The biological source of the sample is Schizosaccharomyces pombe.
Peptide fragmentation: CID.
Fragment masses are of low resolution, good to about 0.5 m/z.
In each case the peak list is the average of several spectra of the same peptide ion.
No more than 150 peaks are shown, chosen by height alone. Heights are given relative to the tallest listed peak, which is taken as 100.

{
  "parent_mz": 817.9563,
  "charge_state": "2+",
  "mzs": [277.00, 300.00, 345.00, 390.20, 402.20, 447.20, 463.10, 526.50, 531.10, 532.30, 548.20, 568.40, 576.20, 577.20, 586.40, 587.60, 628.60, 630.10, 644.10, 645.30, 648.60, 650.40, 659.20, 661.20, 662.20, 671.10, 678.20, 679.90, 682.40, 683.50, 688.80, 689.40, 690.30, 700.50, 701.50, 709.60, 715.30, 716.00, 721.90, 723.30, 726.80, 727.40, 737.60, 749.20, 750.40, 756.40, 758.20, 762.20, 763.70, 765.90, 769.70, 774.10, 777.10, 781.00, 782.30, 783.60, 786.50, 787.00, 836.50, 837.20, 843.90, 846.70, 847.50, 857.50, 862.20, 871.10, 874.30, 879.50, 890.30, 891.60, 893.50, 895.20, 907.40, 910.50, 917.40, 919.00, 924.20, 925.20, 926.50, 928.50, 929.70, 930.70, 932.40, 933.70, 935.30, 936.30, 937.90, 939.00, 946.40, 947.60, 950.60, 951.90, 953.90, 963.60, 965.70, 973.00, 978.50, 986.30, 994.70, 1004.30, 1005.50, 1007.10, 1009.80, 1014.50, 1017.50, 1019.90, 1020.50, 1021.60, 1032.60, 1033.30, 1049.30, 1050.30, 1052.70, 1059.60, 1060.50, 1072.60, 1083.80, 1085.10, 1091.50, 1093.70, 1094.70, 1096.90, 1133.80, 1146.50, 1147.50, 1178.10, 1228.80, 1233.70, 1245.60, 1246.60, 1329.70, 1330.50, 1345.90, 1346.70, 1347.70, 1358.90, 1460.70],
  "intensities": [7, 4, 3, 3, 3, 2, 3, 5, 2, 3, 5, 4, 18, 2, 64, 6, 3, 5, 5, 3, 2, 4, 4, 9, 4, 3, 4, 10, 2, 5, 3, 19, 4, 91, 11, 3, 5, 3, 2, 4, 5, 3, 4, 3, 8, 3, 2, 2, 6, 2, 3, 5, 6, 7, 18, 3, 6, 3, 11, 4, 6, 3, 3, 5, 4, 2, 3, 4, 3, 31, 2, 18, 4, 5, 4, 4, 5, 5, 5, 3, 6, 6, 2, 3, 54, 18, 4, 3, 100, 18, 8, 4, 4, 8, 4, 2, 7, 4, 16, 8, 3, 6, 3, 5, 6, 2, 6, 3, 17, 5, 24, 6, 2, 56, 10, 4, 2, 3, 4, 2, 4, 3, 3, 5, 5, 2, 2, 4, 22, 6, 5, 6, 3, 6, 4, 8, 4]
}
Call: YILWLFVNPSINR
Confidence in the match: confident, 99%
Molecular formula: C80H119N19O18
Explained intensity: 58%
Bond coverage: 11 of 12
Protein: Guanine nucleotide-binding protein alpha-2 subunit (gpa2, Q04665)
Assignments:
mz,ion
946.40,y8
700.50,y6
586.40,y5
1059.60,y9
935.30,b7
1049.30,b8
1245.60,y10
689.40,b5
936.30,b7 iso1
782.30,y7-NH3
947.60,y8 iso1
576.20,b4
1032.60,b8-NH3
701.50,y6 iso1
836.50,b6
679.90,y11(2+)
1060.50,y9 iso1
661.20,a5
277.00,b2
1050.30,b8 iso1
1246.60,y10 iso1
1346.70,b11
587.60,y5 iso1
1329.70,b11-NH3
1146.50,b9
1460.70,b12
690.30,b5 iso1
917.40,b7-H2O
1347.70,b11 iso1
1233.70,b10
402.20,y3
928.50,y8-H2O
390.20,b3
682.40,y6-H2O
577.20,b4 iso1